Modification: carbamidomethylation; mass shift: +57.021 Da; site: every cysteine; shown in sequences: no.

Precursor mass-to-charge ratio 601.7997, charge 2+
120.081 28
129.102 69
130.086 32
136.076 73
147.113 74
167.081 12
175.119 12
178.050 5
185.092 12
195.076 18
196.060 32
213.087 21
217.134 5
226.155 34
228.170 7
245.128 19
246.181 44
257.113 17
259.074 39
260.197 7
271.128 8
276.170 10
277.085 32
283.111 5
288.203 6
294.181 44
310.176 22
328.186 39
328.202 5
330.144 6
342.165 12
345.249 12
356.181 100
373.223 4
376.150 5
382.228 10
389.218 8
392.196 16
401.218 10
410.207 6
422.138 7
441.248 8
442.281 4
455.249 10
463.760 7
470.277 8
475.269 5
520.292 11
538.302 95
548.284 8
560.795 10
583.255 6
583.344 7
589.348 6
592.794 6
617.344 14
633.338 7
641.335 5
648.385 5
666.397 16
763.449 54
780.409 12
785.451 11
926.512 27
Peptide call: EM(+15.99)YPKPFFK
Estimated confidence: high
Alternatives: nothing close
Elemental formula: C59H83N11O14S
Theoretical neutral mass: 1201.5842 Da
Bond coverage: 7 of 8
From protein: Immunoglobulin superfamily member 1 (IGSF1, Q8N6C5)
Residues: 774-782
Protein's organism: Homo sapiens
Stretches of unproven order: E1-M2
Annotation: 147.113 = y1; 294.181 = y2; 441.248 = y3; 538.302 = y4; 666.397 = y5; 763.449 = y6; 382.228 = y6(2+); 926.512 = y7; 463.760 = y7(2+); 277.085 = b2; 129.102 = y1-H2O; 130.086 = y1-NH3; 276.170 = y2-H2O; 520.292 = y4-H2O; 455.249 = y7-NH3(2+); 213.087 = b2-CH4SO; 259.074 = b2-H2O; 376.150 = b3-CH4SO; 422.138 = b3-H2O; 592.794 = precursor-H2O(2+); 217.134 = internal PF-CO; 226.155 = internal PK; 245.128 = internal PF; 373.223 = internal KPF; 389.218 = internal YPK; 392.196 = internal PFF; 470.277 = internal PKPF; 617.344 = internal PKPFF; 120.081 = Imm-F; 136.076 = Imm-Y

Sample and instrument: The sample comes from Homo sapiens. The sample: clinical group: histologically normal; time: fetal; material: gut; extract: basic reversed-phase peptide fractionation; method: basic reversed-phase fractionation, LTQ Orbitrap Elite; fraction: 19. The sample was digested using trypsin. The experiment used HCD for fragmentation.